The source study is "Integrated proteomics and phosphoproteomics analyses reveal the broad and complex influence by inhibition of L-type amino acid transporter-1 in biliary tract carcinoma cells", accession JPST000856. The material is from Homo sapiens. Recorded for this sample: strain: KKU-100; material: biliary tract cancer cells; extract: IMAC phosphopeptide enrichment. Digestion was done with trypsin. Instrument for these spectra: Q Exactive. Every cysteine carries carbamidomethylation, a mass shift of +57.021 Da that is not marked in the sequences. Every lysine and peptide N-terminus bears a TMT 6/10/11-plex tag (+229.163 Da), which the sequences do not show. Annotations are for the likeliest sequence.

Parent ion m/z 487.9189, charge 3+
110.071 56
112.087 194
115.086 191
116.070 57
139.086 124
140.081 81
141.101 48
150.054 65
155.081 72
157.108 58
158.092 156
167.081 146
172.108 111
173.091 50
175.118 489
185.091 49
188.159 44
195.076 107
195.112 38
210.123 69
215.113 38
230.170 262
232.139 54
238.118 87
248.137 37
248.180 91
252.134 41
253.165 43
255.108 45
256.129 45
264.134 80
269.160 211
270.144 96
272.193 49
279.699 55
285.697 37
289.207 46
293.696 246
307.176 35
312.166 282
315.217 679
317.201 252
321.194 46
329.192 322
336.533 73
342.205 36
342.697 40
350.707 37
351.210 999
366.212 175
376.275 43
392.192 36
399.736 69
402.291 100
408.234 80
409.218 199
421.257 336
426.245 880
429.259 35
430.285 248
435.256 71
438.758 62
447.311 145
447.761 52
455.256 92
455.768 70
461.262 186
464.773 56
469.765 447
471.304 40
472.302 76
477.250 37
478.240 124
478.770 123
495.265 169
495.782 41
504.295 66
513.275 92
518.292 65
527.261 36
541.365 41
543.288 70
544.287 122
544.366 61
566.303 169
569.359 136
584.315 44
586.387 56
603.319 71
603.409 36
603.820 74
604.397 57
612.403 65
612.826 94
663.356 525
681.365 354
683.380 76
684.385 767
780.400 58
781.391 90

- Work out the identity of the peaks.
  {"y1 +R": 175.12, "y2 +G": 232.14, "y3 +P": 329.19, "y4 +P": 426.25, "b1 +S": 317.20, "b2 +L": 430.29, "b3 +R": 586.39, "b3^2": 293.70, "b4^2 +D": 351.21, "b5^2 +P": 399.74, "b6^2 +A": 435.26, "y1-H2O": 157.11, "y1-NH3": 158.09, "y2-NH3": 215.11, "y3-NH3": 312.17, "y4-H2O": 408.23, "y4-NH3": 409.22, "y5-H3PO4": 495.27, "y5-H3PO4^2": 248.14, "y6-H3PO4": 566.30, "y7-H3PO4": 663.36, "b3-NH3": 569.36, "b4-NH3": 684.39, "b4-H2O^2": 342.21, "b4-NH3^2": 342.70, "b7-H3PO4^2": 469.77, "b8-H3PO4^2": 518.29, "a1": 289.21, "a2": 402.29, "prec-H3PO4^3": 455.26, "int(PG)": 155.08, "int(PP)": 195.11, "int(PPG)": 252.13, "imm. R-NH3": 112.09, "tag ion": 230.17}

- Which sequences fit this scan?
  #1 SLRDPAS[Phospho]PPGR	0.99

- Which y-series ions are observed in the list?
  y1, y2, y3 and y4.

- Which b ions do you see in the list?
  b1, b2, b3, b4, b5 and b6.

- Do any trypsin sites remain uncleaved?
  No cut occurred after R3, so the count is 1.

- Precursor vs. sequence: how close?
  Theoretical m/z = 487.9186, thus error = +0.6 ppm.